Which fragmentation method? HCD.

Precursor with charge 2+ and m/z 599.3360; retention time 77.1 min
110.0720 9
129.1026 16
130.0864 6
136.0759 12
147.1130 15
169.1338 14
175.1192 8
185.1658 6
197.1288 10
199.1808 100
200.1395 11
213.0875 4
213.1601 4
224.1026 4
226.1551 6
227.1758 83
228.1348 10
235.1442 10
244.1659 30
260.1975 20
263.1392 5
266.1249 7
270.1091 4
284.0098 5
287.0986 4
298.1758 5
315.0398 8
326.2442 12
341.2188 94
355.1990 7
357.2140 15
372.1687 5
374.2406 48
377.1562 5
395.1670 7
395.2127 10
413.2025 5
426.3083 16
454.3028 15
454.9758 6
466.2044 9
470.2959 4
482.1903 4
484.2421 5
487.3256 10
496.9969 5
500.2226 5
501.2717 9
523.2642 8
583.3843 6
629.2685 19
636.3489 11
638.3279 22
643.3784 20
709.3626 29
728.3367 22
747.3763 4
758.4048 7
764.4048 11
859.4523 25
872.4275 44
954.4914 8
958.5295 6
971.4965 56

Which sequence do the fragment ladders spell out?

The precursor is at m/z 599.3360, its charge is 2+, and its neutral mass is 1196.657 Da.

Beginning at water plus a proton (19.018), read the y ions from the C-terminus:
y1 147.1130: +128.0952 = K
y2 244.1659: +97.0529 = P
y4 501.2717: +257.1058 = a gap that may be A + W, or E + Q (this step gives no order)
y5 638.3279: +137.0562 = H
y6 709.3626: +71.0347 = A
y7 872.4275: +163.0649 = Y
y8 971.4965: +99.0690 = V
Taking the last y ion from MH+ leaves 226.17 = a mass that would fit L/I + L/I

b fragments, read from the N-terminus, starting with one proton (1.007):
b2 227.1758: +226.1685 = a mass that would fit L/I + L/I
b3 326.2442: +99.0684 = V

Sequence with mass gaps: {226.1685}VYAH{257.1058}PK.

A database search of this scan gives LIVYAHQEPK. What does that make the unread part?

226.1685 Da is LI, whose residues add up to 226.168.
257.1058 Da is QE, whose residues add up to 257.101.
Calculated mass 1196.655 Da; observed 1196.657 Da.

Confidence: 0.99
Interpreted peaks:
110.07,immonium H
129.10,y(1)-18
130.09,y(1)-17
136.08,immonium Y
147.11,y(1)
185.17,internal IV-28
199.18,a(2)
213.16,internal IV
226.16,y(2)-18
227.18,b(2)
235.14,internal VY-28
244.17,y(2)
263.14,internal VY
266.12,internal HQ
326.24,b(3)
355.20,y(3)-18
372.17,internal YAH
377.16,internal HQE-18
395.17,internal HQE
466.20,internal AHQE
484.24,y(4)-17
500.22,internal YAHQ
501.27,y(4)
638.33,y(5)
709.36,y(6)
872.43,y(7)
971.50,y(8)